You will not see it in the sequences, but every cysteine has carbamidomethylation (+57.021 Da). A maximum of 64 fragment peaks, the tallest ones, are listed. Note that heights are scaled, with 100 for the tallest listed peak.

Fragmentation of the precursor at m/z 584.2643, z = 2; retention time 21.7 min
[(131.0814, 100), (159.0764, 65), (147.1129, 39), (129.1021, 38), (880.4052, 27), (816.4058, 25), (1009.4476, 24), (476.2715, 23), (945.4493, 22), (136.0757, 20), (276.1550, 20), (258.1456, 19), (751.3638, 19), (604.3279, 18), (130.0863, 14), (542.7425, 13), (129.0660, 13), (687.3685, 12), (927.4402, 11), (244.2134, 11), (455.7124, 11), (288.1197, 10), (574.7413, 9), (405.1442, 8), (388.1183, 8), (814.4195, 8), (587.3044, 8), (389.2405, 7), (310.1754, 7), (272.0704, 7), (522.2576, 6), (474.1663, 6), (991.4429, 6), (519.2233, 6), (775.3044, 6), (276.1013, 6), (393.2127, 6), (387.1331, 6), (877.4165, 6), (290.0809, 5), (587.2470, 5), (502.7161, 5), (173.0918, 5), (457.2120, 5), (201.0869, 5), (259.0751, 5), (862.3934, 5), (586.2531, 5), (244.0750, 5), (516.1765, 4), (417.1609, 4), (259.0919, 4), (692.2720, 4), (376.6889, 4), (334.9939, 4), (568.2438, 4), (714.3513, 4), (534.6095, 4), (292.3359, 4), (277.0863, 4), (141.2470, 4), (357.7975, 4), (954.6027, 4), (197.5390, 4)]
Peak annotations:
| m/z | ion |
|---|---|
| 147.1129 | y1 |
| 276.1550 | y2 |
| 389.2405 | y3 |
| 476.2715 | y4 |
| 604.3279 | y5 |
| 751.3638 | y6 |
| 880.4052 | y7 |
| 1009.4476 | y8 |
| 159.0764 | b2 |
| 288.1197 | b3 |
| 417.1609 | b4 |
| 129.1021 | y1-H2O |
| 130.0863 | y1-NH3 |
| 258.1456 | y2-H2O |
| 587.3044 | y5-NH3 |
| 687.3685 | y6-CH4SO |
| 816.4058 | y7-CH4SO |
| 862.3934 | y7-H2O |
| 945.4493 | y8-CH4SO |
| 991.4429 | y8-H2O |
| 131.0814 | a2 |
| 173.0918 | int. AE-CO |
| 201.0869 | int. AE |
| 259.0751 | int. EM(+15.99)-H2O |
| 259.0919 | int. EE |
| 276.1013 | int. M(+15.99)Q |
| 277.0863 | int. EM(+15.99) |
| 387.1331 | int. EM(+15.99)Q-H2O |
| 405.1442 | int. EM(+15.99)Q |
Assignment: SAEEM(+15.99)QSIEK
Estimated confidence: 0.99
Precursor error: +1.3 ppm
Source protein: Uncharacterized protein (EHI_139050, C4M4J5)
Position in protein: 44-53
Species: Entamoeba histolytica
Measured neutral mass: 1166.514 Da
Residues whose order the peaks leave open: S1-A2
Likely interfering peptide: ECYKEM(+15.99)YK, 2+, precursor 583.75. Ions: b2 290.0809, y2 310.1754, y3 457.2120, y4 586.2531, y5 714.3513, y6 877.4165

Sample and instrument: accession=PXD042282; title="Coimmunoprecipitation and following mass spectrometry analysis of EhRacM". Source organism: Entamoeba histolytica HM-1:IMSS. Conditions of this sample: strain: HM-1:IMSS; material: trophozoites; genotype: empty vector (pEhEx-HA mock); treatment: DSP crosslinking; medium: BIS medium; extract: anti-HA co-immunoprecipitation eluate. The proteins were cleaved with trypsin. Acquisition was done on Orbitrap Fusion Lumos.